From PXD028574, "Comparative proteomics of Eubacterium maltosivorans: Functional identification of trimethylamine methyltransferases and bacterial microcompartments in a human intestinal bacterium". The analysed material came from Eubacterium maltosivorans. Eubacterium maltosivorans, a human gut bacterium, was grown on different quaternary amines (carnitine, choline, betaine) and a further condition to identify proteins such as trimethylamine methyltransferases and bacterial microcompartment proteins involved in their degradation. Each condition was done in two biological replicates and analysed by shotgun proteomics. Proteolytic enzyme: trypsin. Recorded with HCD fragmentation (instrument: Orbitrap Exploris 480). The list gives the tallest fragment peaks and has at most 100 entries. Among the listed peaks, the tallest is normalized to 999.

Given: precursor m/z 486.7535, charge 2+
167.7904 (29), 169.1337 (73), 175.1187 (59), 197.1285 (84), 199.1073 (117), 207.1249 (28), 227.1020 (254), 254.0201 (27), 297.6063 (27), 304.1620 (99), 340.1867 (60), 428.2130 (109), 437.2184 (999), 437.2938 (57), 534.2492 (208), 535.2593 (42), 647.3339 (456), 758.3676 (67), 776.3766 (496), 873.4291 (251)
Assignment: VPELTEER
How sure: near certain
PTMs: none
Chemical formula: C41H69N11O16
Mass error: +0.1 ppm
Share of listed intensity explained: 94%
Peptide ends: one end was not made by the enzyme
Residues whose order the peaks leave open: T5-E6
Labelled peaks:
437.22 → y7++
776.38 → y6
647.33 → y5
227.10 → int(PE)
873.43 → y7
534.25 → y4
199.11 → int(PE-CO)
428.21 → y7-H2O++
304.16 → y2
197.13 → b2
169.13 → a2
758.37 → y6-H2O
340.19 → int(PEL)
175.12 → y1